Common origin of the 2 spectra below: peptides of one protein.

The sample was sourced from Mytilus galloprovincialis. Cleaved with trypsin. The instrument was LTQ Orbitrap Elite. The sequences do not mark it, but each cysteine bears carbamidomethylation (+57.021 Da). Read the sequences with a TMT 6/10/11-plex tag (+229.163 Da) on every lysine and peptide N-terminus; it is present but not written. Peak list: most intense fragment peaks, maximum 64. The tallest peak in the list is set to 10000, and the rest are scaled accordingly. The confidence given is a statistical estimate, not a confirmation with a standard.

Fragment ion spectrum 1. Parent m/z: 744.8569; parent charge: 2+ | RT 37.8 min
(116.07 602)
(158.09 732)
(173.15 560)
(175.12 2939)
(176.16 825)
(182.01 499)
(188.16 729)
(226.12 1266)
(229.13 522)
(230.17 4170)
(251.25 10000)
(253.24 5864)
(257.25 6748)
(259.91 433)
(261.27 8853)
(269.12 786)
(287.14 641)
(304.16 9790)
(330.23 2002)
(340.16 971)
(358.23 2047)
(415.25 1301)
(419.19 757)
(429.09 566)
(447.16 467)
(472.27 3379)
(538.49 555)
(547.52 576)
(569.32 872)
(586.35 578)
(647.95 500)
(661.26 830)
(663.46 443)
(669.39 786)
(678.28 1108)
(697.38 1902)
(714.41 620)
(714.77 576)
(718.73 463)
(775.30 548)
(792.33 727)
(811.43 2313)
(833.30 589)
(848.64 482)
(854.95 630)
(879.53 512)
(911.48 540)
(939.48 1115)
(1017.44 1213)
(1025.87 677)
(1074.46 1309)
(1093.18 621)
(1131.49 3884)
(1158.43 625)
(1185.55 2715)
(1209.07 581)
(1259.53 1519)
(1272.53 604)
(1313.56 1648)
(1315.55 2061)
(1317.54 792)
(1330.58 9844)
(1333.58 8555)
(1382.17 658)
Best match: QGGPQNQMDER (0.99)
Assignments:
- 304.16: y2
- 230.17: tag ion
- 1131.49: y10
- 472.27: b3
- 175.12: y1
- 1185.55: b9
- 811.43: b6
- 358.23: b1
- 330.23: a1
- 697.38: b5
- 1074.46: y9
- 415.25: b2
- 1017.44: y8
- 939.48: b7
- 678.28: y5
- 340.16: PQN internal
- 569.32: b4
- 661.26: y5-NH3
- 669.39: a5
- 419.19: y3
- 158.09: y1-NH3
- 792.33: y6
- 287.14: y2-NH3
- 775.30: y6-NH3

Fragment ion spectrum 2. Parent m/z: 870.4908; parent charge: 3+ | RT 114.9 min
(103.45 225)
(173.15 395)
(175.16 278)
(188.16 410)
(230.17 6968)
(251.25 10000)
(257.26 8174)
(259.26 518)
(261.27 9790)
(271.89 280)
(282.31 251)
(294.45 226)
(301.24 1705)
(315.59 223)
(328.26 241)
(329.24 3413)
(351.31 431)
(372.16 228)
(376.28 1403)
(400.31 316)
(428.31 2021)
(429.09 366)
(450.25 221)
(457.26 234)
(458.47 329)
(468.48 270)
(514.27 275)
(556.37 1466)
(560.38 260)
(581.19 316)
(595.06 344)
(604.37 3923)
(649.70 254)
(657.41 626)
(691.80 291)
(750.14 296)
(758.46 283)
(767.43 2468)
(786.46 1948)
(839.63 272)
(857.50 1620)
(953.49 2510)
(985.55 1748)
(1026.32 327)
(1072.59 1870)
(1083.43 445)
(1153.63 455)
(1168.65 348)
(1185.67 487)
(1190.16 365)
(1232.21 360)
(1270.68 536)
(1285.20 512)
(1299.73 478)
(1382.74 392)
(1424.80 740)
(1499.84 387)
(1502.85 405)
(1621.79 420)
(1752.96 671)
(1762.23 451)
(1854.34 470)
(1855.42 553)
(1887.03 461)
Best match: VVQTEAQSLNKGEYPMK (0.99)
Assignments:
- 230.17: tag ion
- 604.37: y3
- 329.24: b1
- 953.49: y6
- 767.43: y4
- 428.31: b2
- 786.46: b5
- 1072.59: b8
- 985.55: b7
- 301.24: a1
- 857.50: b6
- 556.37: b3
- 376.28: y1
- 1424.80: y8
- 1752.96: y11
- 657.41: b4
- 1185.67: b9
- 1168.65: b9-NH3
- 400.31: a2
- 758.46: a5

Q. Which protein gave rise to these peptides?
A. Insulin-like growth factor 2 mRNA-binding protein 1 (MGAL_10B074132, A0A8B6DGX5).

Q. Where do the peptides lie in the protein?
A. VVQTEAQSLNKGEYPMK (264-280), QGGPQNQMDER (470-480).

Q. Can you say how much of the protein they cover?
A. They account for 28 of the protein's 622 residues (5%).